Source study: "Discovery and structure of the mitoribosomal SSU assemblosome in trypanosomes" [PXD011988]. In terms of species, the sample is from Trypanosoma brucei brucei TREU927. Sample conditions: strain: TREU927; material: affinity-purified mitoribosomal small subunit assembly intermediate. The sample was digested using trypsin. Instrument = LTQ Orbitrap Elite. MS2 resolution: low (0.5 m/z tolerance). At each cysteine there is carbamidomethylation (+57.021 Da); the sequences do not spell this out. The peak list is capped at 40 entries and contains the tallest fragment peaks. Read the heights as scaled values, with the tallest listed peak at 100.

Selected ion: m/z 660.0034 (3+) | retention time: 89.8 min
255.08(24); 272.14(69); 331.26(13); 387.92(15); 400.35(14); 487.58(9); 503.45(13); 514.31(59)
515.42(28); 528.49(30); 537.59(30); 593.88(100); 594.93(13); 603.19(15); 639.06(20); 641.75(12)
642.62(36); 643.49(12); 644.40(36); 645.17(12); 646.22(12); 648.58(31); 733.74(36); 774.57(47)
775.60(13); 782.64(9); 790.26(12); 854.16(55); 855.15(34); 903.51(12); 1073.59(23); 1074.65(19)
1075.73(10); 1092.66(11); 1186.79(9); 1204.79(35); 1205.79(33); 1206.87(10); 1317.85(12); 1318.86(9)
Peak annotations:
- 272.14: y2
- 400.35: y3
- 514.31: y4
- 331.26: y5++
- 774.57: y6
- 387.92: y6++
- 782.64: y13++
- 903.51: b7
- 1204.79: b10
- 603.19: b10++
- 1317.85: b11
- 854.16: b14++
- 1073.59: b9-H2O
- 537.59: b9-H2O++
- 593.88: b10-H2O++
- 790.26: b13++ or b6
- 515.42: y4 isotope
- 775.60: y6 isotope
- 1074.65: b9-H2O isotope
- 1205.79: b10 isotope
- 1318.86: b11 isotope
Best match: MPWPYDLTSLIFNQPR
Probability correct: 99%
Matched intensity: 63% | Cleavages seen: 7 of 15 | Source protein: 30S Ribosomal protein S17, putative (Tb09.211.2580, Q38DP8) | Position in protein: 74-89 | Species: Trypanosoma brucei | Observed mass: 1976.988 Da